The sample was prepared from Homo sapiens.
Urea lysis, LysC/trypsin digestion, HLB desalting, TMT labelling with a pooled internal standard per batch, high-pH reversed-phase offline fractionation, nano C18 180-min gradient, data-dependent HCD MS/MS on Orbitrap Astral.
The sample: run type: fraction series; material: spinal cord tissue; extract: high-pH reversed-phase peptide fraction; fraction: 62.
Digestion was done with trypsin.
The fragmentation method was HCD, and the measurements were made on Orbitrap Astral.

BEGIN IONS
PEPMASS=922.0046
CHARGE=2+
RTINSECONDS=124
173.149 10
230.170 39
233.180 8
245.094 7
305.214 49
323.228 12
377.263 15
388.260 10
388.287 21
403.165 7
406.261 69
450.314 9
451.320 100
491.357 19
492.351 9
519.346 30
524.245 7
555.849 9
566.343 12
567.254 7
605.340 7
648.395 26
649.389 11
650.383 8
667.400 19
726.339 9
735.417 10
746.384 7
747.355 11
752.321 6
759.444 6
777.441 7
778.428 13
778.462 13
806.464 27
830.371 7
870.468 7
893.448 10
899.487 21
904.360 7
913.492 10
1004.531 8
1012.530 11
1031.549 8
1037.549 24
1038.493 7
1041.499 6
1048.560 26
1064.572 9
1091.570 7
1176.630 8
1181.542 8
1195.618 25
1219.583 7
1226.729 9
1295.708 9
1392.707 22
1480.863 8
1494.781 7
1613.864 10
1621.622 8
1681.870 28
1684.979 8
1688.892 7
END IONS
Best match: [+304.2071]-TIESANQQTDK[+304.2071]
Estimated confidence: 0.99
Competing matches: none found
Mods: a TMTpro tag on the N-terminus and a TMTpro tag on K11 | Molecular formula: C65[13C]14H133N17[15N]4O28 | Monoisotopic mass: 1841.9980 Da | Mass error: -1.8 ppm | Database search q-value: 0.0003 | From protein: Signal recognition particle subunit SRP72 (SRP72, O76094) | Protein positions: 100-110 | Neutral mass: 1841.995 Da | Stretches of unproven order: N6-Q7
Fragment assignments: 305.214: intact tag; 406.261: b1+; 451.320: y1+; 491.357: a2+; 519.346: b2+; 566.343: y2+; 648.395: b3+; 649.389: y3-H2O+; 667.400: y3+; 735.417: b4+; 777.441: y4-H2O+; 778.428: y4-NH3+; 778.462: a5+; 806.464: b5+; 913.492: parent-NH3++; 1031.549: b7-NH3+; 1037.549: y6+; 1048.560: b7+; 1091.570: y7-NH3+; 1176.630: b8+; 1195.618: y8+; 1392.707: b10+